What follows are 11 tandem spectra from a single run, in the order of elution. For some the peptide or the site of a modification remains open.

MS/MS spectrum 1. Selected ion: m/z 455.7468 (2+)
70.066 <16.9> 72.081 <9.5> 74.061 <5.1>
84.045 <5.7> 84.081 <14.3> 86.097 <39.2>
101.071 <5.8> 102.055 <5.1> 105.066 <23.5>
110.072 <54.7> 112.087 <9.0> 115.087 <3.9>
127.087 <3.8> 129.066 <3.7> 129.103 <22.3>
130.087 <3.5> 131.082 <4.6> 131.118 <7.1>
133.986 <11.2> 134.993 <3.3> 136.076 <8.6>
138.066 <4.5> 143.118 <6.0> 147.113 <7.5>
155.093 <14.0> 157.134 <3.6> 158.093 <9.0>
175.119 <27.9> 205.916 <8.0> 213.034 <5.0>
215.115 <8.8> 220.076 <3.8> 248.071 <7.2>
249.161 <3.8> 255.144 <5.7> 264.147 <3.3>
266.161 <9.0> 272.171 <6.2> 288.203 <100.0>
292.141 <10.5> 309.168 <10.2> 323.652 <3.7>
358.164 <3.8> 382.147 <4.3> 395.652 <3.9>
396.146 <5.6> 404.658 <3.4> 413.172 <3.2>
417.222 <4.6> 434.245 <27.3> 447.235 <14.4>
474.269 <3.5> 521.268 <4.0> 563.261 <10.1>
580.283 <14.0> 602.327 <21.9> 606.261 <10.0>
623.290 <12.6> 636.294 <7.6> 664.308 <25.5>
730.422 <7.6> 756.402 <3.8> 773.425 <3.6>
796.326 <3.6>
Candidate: HK(carb)QADIR, highly likely, 90%
Assigned peaks:
84.045	imm Q-NH3
86.097	imm L/I
101.071	imm Q
110.072	imm H
112.087	imm R-NH3
158.093	y_1-NH3
175.119	y_1
288.203	y_2
292.141	b_2-NH3
309.168	b_2
447.235	prec-NH3(2+)
474.269	y_4
602.327	y_5
606.261	b_5-NH3
623.290	b_5
756.402	y_6-NH3
773.425	y_6

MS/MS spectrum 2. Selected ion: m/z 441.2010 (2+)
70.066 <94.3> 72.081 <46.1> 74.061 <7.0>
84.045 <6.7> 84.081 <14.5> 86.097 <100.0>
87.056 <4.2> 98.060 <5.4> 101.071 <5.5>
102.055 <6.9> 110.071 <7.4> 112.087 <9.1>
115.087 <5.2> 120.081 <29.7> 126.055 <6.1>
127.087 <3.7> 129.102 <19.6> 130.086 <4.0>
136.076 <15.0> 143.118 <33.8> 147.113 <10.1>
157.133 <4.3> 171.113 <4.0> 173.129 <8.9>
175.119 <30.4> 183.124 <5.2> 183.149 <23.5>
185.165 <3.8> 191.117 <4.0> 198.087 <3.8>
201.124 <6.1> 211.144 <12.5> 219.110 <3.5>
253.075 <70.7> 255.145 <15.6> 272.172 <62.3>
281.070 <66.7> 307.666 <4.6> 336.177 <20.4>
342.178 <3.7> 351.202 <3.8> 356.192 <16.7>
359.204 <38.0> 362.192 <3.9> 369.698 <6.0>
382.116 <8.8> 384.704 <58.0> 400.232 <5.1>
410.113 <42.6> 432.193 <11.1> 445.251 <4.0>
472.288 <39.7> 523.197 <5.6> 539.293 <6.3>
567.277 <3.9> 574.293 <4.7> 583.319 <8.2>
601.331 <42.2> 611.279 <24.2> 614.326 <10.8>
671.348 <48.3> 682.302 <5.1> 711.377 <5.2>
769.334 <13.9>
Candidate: C(pyrocam)HELSPR, highly likely, 90%
Assigned peaks:
70.066	imm P
84.045	imm E-H2O
86.097	imm L/I
102.055	imm E
110.071	imm H
112.087	imm R-NH3
173.129	internal LS-CO
175.119	y_1
201.124	internal LS
253.075	a_2
255.145	y_2-NH3
272.172	y_2
281.070	b_2
342.178	y_3-NH3
359.204	y_3
369.698	y_6(2+)
382.116	a_3
410.113	b_3
432.193	prec-H2O(2+)
472.288	y_4
523.197	b_4
583.319	y_5-H2O
601.331	y_5

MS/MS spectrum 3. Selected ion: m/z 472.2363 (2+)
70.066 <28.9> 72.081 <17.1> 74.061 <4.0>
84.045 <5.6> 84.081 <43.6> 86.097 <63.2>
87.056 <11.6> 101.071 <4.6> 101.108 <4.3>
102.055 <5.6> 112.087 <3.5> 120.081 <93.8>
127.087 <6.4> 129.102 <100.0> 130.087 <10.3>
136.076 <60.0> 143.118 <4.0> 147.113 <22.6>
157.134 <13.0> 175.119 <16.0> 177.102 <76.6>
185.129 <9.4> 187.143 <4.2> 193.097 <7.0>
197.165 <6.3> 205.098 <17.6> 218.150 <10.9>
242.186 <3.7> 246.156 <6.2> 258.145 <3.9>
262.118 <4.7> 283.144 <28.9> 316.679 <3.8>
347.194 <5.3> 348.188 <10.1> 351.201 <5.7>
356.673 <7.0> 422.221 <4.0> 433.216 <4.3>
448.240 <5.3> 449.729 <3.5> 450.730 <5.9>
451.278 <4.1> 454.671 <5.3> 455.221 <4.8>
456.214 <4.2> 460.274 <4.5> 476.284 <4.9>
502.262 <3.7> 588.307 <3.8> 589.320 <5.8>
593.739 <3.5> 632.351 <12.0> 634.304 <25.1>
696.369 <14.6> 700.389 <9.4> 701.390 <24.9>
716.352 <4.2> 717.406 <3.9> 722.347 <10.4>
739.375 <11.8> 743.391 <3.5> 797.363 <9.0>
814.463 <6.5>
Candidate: no reliable match

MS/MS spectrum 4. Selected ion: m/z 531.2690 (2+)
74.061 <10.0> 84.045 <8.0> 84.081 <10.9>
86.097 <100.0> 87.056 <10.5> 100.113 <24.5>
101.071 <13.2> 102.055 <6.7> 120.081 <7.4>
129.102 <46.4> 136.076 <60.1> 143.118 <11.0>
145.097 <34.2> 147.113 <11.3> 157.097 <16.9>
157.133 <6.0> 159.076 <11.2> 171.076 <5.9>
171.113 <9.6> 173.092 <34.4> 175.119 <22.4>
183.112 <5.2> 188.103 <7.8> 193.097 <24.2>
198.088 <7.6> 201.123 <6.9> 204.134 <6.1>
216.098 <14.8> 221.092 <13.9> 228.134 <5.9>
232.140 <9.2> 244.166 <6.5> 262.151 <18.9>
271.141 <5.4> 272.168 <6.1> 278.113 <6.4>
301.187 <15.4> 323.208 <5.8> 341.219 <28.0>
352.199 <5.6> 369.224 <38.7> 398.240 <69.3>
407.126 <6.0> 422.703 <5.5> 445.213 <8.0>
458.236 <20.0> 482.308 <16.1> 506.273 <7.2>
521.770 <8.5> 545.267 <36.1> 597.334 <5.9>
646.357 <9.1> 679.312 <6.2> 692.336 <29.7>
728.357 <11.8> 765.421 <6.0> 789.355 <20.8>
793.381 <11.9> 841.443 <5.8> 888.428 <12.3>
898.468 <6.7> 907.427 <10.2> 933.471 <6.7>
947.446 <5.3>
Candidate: YGINTD(cam)PPK, more likely than not, 70%; none of these, less likely, 30%
Assigned peaks:
74.061	imm T
84.081	imm K-NH3
86.097	imm L/I
87.056	imm N
129.102	y_1-H2O
136.076	imm Y
147.113	y_1
193.097	a_2
221.092	b_2
244.166	y_2
323.208	y_3-H2O
341.219	y_3
728.357	y_6
841.443	y_7
898.468	y_8

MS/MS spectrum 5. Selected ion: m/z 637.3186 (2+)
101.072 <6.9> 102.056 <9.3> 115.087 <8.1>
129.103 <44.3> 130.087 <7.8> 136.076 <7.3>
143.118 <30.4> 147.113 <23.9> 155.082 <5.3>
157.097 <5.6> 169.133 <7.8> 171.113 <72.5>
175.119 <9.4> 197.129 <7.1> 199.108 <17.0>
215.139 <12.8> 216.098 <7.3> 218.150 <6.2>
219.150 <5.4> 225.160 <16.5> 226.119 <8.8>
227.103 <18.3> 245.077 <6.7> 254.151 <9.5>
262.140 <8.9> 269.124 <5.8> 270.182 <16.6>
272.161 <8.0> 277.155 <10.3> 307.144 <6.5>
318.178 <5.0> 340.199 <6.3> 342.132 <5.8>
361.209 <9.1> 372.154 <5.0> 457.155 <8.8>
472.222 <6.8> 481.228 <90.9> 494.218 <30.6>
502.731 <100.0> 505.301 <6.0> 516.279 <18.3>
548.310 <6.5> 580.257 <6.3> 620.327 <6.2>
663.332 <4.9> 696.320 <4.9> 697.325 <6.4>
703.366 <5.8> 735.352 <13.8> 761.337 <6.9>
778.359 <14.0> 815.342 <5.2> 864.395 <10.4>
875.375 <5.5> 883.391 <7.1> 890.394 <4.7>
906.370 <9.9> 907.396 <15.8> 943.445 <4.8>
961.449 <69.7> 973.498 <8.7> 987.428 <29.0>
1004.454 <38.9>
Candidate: GLVPEDDTK(carb)EK, highly likely, 85%; none of these, less likely, 15%
Assigned peaks:
102.056	imm E
129.103	y_1-H2O
130.087	y_1-NH3
143.118	a_2
147.113	y_1
169.133	internal VP-CO
171.113	b_2
197.129	internal VP
199.108	internal PE-CO
227.103	internal PE
245.077	internal ED
270.182	b_3
342.132	internal PED
457.155	internal PEDD
494.218	y_8-NH3(2+)
502.731	y_8(2+)
548.310	y_4
663.332	y_5
761.337	y_6-NH3
778.359	y_6
907.396	y_7
987.428	y_8-NH3
1004.454	y_8

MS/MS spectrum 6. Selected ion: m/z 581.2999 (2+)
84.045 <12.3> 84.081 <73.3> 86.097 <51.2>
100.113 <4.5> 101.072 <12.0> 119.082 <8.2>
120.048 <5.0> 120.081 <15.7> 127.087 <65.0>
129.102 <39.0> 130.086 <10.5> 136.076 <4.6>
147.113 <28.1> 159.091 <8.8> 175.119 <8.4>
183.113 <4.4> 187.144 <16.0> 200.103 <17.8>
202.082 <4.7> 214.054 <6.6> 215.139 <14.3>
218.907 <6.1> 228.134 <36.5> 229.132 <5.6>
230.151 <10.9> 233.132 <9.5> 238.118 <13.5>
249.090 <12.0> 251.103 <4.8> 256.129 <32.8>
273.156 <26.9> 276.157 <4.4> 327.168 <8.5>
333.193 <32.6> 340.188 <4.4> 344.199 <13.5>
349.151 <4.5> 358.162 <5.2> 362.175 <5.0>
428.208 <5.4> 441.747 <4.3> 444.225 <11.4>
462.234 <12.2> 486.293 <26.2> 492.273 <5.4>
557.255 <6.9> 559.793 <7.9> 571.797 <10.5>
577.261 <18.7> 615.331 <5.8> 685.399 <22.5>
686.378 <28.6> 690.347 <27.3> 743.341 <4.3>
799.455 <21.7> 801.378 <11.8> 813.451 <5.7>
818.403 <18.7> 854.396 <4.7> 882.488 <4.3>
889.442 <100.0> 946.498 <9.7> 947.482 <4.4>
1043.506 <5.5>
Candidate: TK(carb)AQLDEWK, highly likely, 90%
Assigned peaks:
84.045	imm E-H2O
84.081	imm K-NH3
86.097	imm L/I
101.072	imm Q
129.102	y_1-H2O
130.086	y_1-NH3
147.113	y_1
159.091	imm W
200.103	internal AQ
256.129	b_2-NH3
273.156	b_2
327.168	b_3-NH3
333.193	y_2
358.162	internal LDE
444.225	y_3-H2O
462.234	y_3
577.261	y_4
690.347	y_5
801.378	y_6-NH3
818.403	y_6
889.442	y_7
1043.506	y_8-NH3

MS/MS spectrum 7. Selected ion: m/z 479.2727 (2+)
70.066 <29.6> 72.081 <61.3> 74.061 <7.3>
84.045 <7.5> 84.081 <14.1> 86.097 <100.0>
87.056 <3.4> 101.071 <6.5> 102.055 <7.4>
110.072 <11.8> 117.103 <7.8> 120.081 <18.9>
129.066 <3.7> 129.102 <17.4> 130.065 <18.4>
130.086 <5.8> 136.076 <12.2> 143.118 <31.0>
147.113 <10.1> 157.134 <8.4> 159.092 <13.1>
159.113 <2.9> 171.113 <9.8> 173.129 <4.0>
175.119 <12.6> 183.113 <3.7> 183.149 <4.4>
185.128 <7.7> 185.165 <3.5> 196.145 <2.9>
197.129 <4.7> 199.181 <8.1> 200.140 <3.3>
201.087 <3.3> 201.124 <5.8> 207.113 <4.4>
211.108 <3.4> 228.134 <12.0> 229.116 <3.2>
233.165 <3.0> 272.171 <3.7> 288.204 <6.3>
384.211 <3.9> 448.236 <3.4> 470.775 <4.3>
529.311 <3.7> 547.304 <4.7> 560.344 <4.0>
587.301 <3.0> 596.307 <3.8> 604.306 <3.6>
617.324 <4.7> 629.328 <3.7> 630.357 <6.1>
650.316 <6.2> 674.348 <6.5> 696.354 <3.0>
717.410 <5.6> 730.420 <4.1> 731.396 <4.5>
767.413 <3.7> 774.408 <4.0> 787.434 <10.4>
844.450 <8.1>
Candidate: (cam)-IGLAEEIR, about even, 45%; IGLAE(cam)EIR, less likely, 15%; IGLAEE(cam)IR, less likely, 15%; none of these, less likely, 25%
Assigned peaks for the leading candidate:
84.045	imm E-H2O
86.097	imm L/I
102.055	imm E
143.118	a_1
171.113	b_1
175.119	y_1
200.140	a_2
228.134	b_2
288.204	y_2
617.324	y_5
787.434	y_7

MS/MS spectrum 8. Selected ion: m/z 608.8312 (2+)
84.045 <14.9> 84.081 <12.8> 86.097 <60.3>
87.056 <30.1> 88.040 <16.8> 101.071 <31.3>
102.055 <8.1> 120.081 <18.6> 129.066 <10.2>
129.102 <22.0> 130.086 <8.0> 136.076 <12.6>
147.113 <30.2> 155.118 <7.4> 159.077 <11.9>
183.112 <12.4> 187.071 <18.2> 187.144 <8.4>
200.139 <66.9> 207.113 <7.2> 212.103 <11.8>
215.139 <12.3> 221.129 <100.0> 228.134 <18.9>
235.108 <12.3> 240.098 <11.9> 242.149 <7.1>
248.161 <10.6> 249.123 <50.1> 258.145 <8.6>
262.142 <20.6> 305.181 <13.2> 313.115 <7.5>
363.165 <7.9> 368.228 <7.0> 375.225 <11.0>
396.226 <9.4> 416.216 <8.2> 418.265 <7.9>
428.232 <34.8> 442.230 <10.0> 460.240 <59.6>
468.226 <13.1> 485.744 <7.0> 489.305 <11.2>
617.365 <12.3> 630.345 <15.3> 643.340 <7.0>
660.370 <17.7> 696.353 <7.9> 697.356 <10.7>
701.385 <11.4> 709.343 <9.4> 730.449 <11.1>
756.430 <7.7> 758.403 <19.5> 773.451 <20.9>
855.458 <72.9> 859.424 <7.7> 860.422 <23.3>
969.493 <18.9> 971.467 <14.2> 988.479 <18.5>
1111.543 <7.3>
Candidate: GESGILGK(carb)DGLK, about even, 40%; none of these, about even, 60%
Assigned peaks:
84.045	imm E-H2O
84.081	imm K-NH3
86.097	imm L/I
88.040	imm D
102.055	imm E
129.102	y_1-H2O
130.086	y_1-NH3
147.113	y_1
159.077	a_2
187.071	b_2
313.115	b_4-H2O
643.340	y_6-NH3
660.370	y_6
756.430	y_7-NH3
773.451	y_7

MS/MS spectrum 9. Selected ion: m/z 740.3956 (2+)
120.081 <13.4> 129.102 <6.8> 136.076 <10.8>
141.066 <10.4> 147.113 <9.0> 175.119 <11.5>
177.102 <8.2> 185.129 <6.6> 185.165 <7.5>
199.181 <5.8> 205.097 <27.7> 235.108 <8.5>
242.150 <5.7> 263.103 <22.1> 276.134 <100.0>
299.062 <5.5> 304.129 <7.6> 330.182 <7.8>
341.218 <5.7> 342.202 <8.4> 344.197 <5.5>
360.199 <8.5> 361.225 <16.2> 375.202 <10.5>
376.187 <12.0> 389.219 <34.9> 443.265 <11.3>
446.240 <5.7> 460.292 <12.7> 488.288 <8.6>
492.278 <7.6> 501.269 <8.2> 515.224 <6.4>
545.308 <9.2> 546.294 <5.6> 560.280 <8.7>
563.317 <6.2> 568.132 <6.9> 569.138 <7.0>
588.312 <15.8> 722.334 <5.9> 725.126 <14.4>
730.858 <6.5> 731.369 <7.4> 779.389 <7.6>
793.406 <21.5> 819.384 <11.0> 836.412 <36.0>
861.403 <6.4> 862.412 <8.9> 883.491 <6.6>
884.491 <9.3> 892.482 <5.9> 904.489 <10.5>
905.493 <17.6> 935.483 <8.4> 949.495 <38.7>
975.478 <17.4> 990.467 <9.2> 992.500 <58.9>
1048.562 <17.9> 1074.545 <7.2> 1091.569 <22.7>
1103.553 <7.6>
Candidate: GFALVGVGSEASSK(carb)K, highly likely, 85%; none of these, less likely, 15%
Assigned peaks:
120.081	imm F
129.102	y_1-H2O
147.113	y_1
177.102	a_2
185.129	internal AL
205.097	b_2
276.134	b_3
341.218	internal ALVG
361.225	a_4
389.219	b_4
460.292	a_5
488.288	b_5
492.278	y_4
545.308	b_6
546.294	y_11(2+)
563.317	y_5
779.389	y_7
819.384	y_8-NH3
836.412	y_8
935.483	y_9
975.478	y_10-NH3
992.500	y_10
1074.545	y_11-NH3
1091.569	y_11

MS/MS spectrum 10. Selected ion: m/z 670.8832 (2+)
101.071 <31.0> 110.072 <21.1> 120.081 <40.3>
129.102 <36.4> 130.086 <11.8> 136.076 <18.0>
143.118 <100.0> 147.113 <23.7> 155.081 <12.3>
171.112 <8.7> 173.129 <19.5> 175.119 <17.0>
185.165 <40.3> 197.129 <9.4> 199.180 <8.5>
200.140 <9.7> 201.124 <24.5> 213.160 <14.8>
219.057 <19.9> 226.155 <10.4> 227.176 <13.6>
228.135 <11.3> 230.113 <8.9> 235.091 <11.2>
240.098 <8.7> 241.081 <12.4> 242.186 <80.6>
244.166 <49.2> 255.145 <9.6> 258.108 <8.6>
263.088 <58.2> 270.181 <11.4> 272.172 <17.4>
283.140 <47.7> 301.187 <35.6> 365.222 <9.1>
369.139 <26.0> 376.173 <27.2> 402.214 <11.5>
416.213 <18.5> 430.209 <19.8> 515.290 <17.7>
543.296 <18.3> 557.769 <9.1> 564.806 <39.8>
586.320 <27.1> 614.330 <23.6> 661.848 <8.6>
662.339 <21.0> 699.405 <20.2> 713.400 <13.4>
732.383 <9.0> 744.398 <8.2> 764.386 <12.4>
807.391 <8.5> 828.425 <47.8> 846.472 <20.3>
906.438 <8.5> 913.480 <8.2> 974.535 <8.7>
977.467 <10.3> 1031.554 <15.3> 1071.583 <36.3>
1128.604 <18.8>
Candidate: IVPGQFLAVD(cam)PK, more likely than not, 75%; none of these, less likely, 25%
Assigned peaks:
101.071	imm Q
120.081	imm F
129.102	y_1-H2O
130.086	y_1-NH3
147.113	y_1
185.165	a_2
213.160	b_2
226.155	y_2-H2O
244.166	y_2
283.140	internal PGQ
416.213	y_3
430.209	internal PGQF
543.296	internal PGQFL
564.806	y_10(2+)
586.320	y_5
614.330	internal PGQFLA
699.405	y_6
846.472	y_7
974.535	y_8
1031.554	y_9
1128.604	y_10

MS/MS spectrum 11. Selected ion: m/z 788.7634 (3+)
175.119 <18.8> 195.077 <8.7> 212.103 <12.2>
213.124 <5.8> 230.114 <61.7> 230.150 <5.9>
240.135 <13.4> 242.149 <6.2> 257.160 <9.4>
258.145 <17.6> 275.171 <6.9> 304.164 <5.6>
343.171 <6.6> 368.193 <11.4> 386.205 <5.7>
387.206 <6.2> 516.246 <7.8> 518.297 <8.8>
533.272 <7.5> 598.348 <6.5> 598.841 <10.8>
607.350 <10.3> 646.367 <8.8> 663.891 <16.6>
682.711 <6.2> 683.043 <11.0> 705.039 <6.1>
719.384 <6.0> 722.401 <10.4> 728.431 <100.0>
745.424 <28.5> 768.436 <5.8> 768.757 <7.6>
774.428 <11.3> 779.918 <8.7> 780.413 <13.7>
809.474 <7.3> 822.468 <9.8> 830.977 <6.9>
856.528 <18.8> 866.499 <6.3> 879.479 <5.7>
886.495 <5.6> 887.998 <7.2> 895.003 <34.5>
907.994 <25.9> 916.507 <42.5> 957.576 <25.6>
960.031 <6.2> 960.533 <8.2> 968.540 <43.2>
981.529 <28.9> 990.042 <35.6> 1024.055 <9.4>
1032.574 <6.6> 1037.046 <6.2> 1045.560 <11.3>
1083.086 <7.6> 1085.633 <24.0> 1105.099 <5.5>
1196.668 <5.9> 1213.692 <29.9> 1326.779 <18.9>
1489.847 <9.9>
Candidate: GVTQFGNK(carb)YIQQTKPLTLER, highly likely, 90%
Assigned peaks:
175.119	y_1
212.103	internal TQ-H2O
230.114	internal TQ
230.150	a_3
240.135	b_3-H2O
242.149	internal IQ
258.145	b_3
304.164	y_2
343.171	internal GNK(carb)
368.193	b_4-H2O
386.205	b_4
516.246	b_5-NH3
518.297	y_4
533.272	b_5
598.348	y_10-H2O(2+)
598.841	y_10-NH3(2+)
607.350	y_10(2+)
663.891	y_11(2+)
728.431	y_6
745.424	y_12(2+)
822.468	y_13-NH3(2+)
830.977	y_13(2+)
856.528	y_7
879.479	y_14-NH3(2+)
887.998	y_14(2+)
907.994	y_15-NH3(2+)
916.507	y_15(2+)
957.576	y_8
981.529	y_16-NH3(2+)
990.042	y_16(2+)
1045.560	y_17-NH3(2+)
1085.633	y_9
1196.668	y_10-NH3
1213.692	y_10
1326.779	y_11
1489.847	y_12

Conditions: This one is from Homo sapiens. RNA pull-down with streptavidin magnetic beads; eluted proteins were run on SDS-PAGE and Coomassie stained, then in-gel digested with trypsin and desalted on C18; analysed by nanoLC-MS/MS (60 min gradient, C18) on a Q Exactive HF-X with DDA in positive mode. Conditions of this sample: treatment: bait: biotinylated LINC00955 RNA probe. Peptides were generated by digestion with trypsin. The spectra were recorded with HCD fragmentation.